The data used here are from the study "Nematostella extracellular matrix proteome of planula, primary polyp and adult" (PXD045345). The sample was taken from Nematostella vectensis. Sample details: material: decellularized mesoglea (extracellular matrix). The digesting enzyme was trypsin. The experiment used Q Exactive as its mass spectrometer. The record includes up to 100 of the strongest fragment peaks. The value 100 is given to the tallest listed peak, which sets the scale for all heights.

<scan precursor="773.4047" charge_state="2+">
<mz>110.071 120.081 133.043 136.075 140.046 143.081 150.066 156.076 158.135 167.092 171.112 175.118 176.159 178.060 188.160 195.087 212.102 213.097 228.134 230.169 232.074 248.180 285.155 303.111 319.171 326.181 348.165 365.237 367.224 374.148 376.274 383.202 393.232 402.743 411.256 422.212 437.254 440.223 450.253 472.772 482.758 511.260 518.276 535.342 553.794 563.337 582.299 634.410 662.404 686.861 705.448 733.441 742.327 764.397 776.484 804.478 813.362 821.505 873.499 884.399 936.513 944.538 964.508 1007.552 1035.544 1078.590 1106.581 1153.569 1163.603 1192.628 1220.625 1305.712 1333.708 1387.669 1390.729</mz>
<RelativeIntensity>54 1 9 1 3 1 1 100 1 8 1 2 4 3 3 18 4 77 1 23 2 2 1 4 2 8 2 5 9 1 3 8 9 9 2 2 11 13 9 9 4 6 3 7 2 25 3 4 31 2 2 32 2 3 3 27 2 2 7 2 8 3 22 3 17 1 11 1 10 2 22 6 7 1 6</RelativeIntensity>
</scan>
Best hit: [TMT6plex]-YGLVAAC[Carbamidomethyl]AAGGLGH (prob. 0.99)
Formula: C65[13C]4H109N18[15N]O19S
Source protein: Trifunctional enzyme subunit beta, mitochondrial (NEMVEDRAFT_v1g120584, A7SJI9)
Residues: 415-428
Organism: Nematostella vectensis
Specificity: one end was not made by the enzyme
Order not shown by the fragments: none
Assignments: imm(H) 110.071, imm(C(cam)) 133.043, imm(Y) 136.075, internal AA 143.081, y1 156.076, internal GL 171.112, y2-H2O 195.087, y2 213.097, internal GGL 228.134, tag ion 230.169, internal AC[Carbamidomethyl] 232.074, internal GGLG 285.155, internal AAC[Carbamidomethyl] 303.111, y3 326.181, a1 365.237, internal AAC[Carbamidomethyl]A 374.148, y4 383.202, b1 393.232, y5 440.223, b2 450.253, y6 511.260, a3 535.342, b3 563.337, y7 582.299, a4 634.410, b4 662.404, a5 705.448, b5 733.441, y8 742.327, precursor-H2O++ 764.397, a6 776.484, b6 804.478, y9 813.362, y10 884.399, a7 936.513, b7 964.508, a8 1007.552, b8 1035.544, a9 1078.590, b9 1106.581, y13 1153.569, b10 1163.603, a11 1192.628, b11 1220.625, a12 1305.712, b12 1333.708, b13 1390.729